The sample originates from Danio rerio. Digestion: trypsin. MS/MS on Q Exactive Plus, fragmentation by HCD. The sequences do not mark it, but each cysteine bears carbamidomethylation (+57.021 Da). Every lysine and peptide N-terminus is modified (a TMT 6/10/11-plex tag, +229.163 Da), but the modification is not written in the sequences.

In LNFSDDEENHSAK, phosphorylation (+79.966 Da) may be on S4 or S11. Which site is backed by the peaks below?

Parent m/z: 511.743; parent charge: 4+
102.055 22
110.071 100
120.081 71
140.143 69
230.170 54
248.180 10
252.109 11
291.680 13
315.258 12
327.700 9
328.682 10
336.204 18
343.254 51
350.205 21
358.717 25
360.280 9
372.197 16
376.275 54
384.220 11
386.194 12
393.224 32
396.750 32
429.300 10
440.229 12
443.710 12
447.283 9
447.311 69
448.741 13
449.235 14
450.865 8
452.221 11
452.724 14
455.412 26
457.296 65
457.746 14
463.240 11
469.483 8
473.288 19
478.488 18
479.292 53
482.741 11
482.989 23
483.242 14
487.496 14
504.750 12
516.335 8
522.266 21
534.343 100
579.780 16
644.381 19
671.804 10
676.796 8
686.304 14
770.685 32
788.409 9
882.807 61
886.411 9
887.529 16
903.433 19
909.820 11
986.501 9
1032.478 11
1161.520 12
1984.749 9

S4 is the modified position, so the peptide reads LNFS[Phospho]DDEENHSAK. Placement on S4 fits y5^2 at 393.224, y7^2 at 522.266 and y3 at 534.343; placement on S11 does not.

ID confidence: secure
What each peak is: y3 = 534.343, imm(H) = 110.071, imm(F) = 120.081, y2 = 447.311, b2 = 457.296, y1 = 376.275, cleaved tag = 230.170, b1 = 343.254, y5^2 = 393.224, imm(E) = 102.055, y7^2 = 522.266, b6-H3PO4 = 903.433, y4^2 = 336.204, y8^2 = 579.780, y6^2 = 457.746, y6-NH3^2 = 449.235, y6-H2O^2 = 448.741, a1 = 315.258, b8-H3PO4 = 1161.520, y5-H2O^2 = 384.220, internal-NH = 252.109, b7-H3PO4 = 1032.478, y10-H3PO4^2 = 671.804, a2 = 429.300, b5-H3PO4 = 788.409, y3-H2O = 516.335